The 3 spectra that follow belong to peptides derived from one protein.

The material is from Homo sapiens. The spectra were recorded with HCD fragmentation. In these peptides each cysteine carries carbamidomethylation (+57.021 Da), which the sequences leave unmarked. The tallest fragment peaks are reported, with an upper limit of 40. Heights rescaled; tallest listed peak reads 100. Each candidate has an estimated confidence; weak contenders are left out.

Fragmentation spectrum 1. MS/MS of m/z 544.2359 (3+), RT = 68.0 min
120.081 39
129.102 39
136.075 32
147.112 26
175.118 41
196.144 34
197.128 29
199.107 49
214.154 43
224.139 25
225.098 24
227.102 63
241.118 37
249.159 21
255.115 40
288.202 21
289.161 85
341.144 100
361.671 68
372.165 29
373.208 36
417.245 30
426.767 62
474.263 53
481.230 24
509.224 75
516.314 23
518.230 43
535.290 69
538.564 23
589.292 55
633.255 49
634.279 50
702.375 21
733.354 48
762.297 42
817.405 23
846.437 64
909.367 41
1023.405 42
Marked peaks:
| m/z | ion |
|---|---|
| 175.12 | y1 +R |
| 289.16 | y2 +N |
| 518.23 | y4 +ND |
| 633.26 | y5 +D |
| 762.30 | y6 +E |
| 909.37 | y7 +F |
| 1023.41 | y8 +N |
| 225.10 | b2 +HS |
| 372.17 | b3 +F |
| 509.22 | b4 +H |
| 255.12 | b4++ |
| 361.67 | b6++ +VN |
| 481.23 | a4 |
| 538.56 | precursor-NH3+++ |
| 120.08 | immonium F |
Interpretation: HSFHVNFEDNDNR (99%)

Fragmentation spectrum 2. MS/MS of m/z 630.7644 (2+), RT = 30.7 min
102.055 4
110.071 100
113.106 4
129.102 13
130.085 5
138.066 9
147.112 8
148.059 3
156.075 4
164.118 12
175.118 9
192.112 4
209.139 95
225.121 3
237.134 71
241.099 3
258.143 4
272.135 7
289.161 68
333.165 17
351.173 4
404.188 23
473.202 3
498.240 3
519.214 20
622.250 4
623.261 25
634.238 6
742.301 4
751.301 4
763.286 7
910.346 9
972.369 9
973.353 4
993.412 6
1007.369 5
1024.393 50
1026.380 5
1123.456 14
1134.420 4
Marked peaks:
| m/z | ion |
|---|---|
| 175.12 | y1 +R |
| 289.16 | y2 +N |
| 404.19 | y3 +D |
| 519.21 | y4 +N(deam) |
| 634.24 | y5 +D |
| 763.29 | y6 +E |
| 910.35 | y7 +F |
| 1024.39 | y8 +N |
| 1123.46 | y9 +V |
| 237.13 | b2 +HV |
| 351.17 | b3 +N |
| 498.24 | b4 +F |
| 742.30 | b6 +ED |
| 972.37 | b8 +N(deam)D |
| 272.14 | y2-NH3 |
| 1007.37 | y8-NH3 |
| 333.17 | b3-H2O |
| 209.14 | a2 |
| 622.25 | precursor-NH3++ |
| 102.06 | immonium E |
| 110.07 | immonium H |
Interpretation: HVNFEDN(deam)DNR (99%)

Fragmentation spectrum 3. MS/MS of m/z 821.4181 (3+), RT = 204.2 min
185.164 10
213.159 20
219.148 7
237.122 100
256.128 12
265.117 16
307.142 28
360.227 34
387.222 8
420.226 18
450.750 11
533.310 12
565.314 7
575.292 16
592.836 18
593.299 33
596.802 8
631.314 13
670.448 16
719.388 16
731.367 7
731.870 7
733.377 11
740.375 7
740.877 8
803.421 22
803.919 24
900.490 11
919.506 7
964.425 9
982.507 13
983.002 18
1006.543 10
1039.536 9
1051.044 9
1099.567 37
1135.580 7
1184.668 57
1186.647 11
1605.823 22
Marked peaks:
| m/z | ion |
|---|---|
| 307.14 | y2 +CK |
| 420.23 | y3 +I |
| 533.31 | y4 +I |
| 719.39 | y5 +W |
| 919.51 | y7 +VT |
| 1006.54 | y8 +S |
| 1135.58 | y9 +E |
| 1605.82 | y13 |
| 803.42 | y13++ |
| 1051.04 | y18++ |
| 1099.57 | y19++ +P |
| 733.38 | y19+++ |
| 265.12 | b2 +TY |
| 237.12 | a2 |
| 593.30 | int(PGSLTH) |
| 803.92 | y13++ iso1 |
Interpretation: TYPGSLTHPPLYESVTWIICK (99%)

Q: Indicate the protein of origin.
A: Carbonic anhydrase 1 (CA1, P00915).

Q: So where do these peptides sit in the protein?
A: HSFHVNFEDNDNR (65-77), HVNFEDNDNR (68-77), TYPGSLTHPPLYESVTWIICK (194-214).

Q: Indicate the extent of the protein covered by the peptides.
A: Out of 261 residues, 34; that is 13%.